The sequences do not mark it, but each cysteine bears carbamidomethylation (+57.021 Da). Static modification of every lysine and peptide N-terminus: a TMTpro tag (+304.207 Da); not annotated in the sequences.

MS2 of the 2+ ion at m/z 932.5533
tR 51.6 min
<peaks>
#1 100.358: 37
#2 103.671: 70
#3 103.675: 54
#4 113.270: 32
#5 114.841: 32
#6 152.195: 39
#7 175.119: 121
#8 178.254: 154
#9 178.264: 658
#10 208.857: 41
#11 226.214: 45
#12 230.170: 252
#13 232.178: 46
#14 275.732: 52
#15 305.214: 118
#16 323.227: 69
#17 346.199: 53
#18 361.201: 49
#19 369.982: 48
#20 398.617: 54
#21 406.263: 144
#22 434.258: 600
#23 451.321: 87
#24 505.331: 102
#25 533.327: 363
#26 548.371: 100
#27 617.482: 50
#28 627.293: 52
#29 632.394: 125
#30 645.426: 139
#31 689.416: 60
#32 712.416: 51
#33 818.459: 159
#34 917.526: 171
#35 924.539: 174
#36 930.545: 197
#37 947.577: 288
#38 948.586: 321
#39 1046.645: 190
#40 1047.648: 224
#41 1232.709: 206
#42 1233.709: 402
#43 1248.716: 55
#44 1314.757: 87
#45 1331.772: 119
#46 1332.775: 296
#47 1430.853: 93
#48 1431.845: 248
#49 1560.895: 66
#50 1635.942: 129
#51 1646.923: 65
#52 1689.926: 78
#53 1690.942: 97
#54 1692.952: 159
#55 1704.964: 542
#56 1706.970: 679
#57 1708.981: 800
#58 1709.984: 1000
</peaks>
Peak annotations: y1 (175.119); intact tag (305.214); y2 (361.201); a1 (406.263); b1 (434.258); a2 (505.331); b2 (533.327); b3 (632.394); b4 (689.416); b5 (818.459); b6 (917.526); y5-17 (930.545); y5 (947.577); y5 isotope (948.586); y6 (1046.645); y6 isotope (1047.648); y8 (1232.709); y9-17 (1314.757); y9 (1331.772); y10 (1430.853)
Best candidate: EVVGEVPGKWR
Conf.: very high
Modifications: only the fixed ones
Theoretical neutral mass: 1863.0864 Da
Precursor error: +3.0 ppm
From protein: Myomesin-1 (Myom1, Q62234)
Residues: 956-966
Residues the ladder does not order: P7-K9

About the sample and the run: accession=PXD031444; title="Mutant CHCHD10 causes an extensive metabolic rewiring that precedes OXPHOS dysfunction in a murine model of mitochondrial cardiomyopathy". Origin (species): Mus musculus. The sample: material: heart. Proteins were subjected to digestion with trypsin. Fragmentation was carried out by HCD, with Orbitrap Fusion Lumos as the instrument.